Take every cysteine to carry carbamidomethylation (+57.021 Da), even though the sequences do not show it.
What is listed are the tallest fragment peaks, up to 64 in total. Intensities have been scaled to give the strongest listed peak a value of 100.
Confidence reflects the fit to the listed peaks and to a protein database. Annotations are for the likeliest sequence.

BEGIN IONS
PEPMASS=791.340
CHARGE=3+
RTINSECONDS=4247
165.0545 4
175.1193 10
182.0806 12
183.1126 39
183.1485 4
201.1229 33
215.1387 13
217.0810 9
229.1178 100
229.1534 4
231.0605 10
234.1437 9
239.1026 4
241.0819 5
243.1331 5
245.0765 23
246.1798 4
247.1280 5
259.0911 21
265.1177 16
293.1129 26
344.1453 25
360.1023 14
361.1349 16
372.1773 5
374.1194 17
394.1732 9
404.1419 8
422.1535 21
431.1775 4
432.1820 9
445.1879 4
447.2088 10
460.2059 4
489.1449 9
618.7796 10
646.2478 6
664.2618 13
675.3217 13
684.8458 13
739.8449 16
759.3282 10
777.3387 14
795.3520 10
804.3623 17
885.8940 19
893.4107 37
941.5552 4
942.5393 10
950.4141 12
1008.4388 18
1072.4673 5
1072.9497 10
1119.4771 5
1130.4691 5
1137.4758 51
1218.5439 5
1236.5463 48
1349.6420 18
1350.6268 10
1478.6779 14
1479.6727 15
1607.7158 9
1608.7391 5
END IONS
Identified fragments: 201.1229 [a2], 215.1387 [int. EI-CO], 217.0810 [int. DE-CO], 229.1178 [b2], 231.0605 [int. DD], 234.1437 [y2], 241.0819 [int. EE-H2O], 243.1331 [int. EI], 245.0765 [int. DE], 259.0911 [int. EE], 265.1177 [int. EY-CO], 293.1129 [int. EY], 344.1453 [b3], 360.1023 [int. DDE], 372.1773 [int. EEI], 374.1194 [int. DEE], 394.1732 [y3], 404.1419 [int. EEY-H2O], 422.1535 [int. EEY], 447.2088 [y7 2+], 489.1449 [int. DDEE], 618.7796 [y10 2+], 675.3217 [y11 2+], 739.8449 [y12 2+], 795.3520 [y13-H2O 2+], 804.3623 [y13 2+], 885.8940 [y14 2+], 893.4107 [y7], 950.4141 [y15 2+], 1008.4388 [y8], 1119.4771 [y9-H2O], 1137.4758 [y9], 1218.5439 [y10-H2O], 1236.5463 [y10], 1349.6420 [y11], 1478.6779 [y12], 1479.6727 [y12 M+1], 1607.7158 [y13]
First choice: LDDEEYEEIVEDVRDECSK [firm, 99%]
Calculated mass: 2371.0009 Da; Intensity explained: 76%; Cleavages seen: 13 of 18; Taxon: Homo sapiens; Precursor neutral mass: 2370.998 Da

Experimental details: The specimen is from Homo sapiens. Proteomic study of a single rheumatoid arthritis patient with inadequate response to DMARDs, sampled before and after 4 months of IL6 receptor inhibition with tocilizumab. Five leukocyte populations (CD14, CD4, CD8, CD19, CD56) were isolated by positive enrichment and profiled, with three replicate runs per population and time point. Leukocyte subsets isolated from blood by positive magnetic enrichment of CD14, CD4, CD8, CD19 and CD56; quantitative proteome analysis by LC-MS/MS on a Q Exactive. The sample: clinical group: rheumatoid arthritis; material: CD14+ monocytes; treatment: tocilizumab; time: 4 months; method: LC-MS/MS Q Exactive. Spectra were acquired by HCD fragmentation.